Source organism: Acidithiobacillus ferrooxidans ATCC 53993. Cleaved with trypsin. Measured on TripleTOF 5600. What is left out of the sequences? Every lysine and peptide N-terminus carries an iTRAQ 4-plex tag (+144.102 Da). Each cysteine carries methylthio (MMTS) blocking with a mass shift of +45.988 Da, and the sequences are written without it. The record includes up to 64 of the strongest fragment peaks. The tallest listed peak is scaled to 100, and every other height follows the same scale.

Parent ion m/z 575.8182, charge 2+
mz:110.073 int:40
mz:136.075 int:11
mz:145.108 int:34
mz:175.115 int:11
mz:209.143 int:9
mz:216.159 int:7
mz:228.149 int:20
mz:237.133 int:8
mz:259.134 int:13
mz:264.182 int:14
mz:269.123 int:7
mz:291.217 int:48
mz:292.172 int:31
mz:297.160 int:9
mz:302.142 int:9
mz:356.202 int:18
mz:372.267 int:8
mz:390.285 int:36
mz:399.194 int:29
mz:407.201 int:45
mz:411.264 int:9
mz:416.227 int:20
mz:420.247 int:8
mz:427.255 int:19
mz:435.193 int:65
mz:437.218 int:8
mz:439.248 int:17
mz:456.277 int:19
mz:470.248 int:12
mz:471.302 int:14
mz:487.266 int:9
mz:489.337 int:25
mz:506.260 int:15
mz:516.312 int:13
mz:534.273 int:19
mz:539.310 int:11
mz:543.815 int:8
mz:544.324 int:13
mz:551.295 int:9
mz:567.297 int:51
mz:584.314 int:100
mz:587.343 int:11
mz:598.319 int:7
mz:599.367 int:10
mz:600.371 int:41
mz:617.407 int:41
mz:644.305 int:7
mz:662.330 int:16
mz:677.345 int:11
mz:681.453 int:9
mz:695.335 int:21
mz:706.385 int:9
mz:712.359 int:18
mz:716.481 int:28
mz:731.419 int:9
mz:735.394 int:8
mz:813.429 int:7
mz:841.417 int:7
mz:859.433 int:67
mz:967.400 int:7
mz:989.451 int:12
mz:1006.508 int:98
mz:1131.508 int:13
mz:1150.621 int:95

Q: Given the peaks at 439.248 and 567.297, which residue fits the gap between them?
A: The spacing of 128.049 matches glutamine (Q), whose residue mass is 128.059.

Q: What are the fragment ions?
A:
416.227	y4
487.266	y5 +A
584.314	y6 +P
859.433	y8 +FQ
292.172	b1 +F
439.248	b2 +F
567.297	b3 +Q
735.394	b5 +PA
302.142	y3-NH3
399.194	y4-NH3
695.335	y7-NH3
841.417	y8-H2O
264.182	a1
539.310	a3
145.108	tag ion

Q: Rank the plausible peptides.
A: FFQPAPSGR
Confidence: fairly high

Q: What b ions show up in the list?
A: b1, b2, b3 and b5.

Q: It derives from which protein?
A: Hsp20/alpha crystallin family protein (DN052_02620, A0A2W1K5L3), residues 26 to 34.

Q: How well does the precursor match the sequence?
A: We calculate m/z 575.8099, so the error is +14.4 ppm.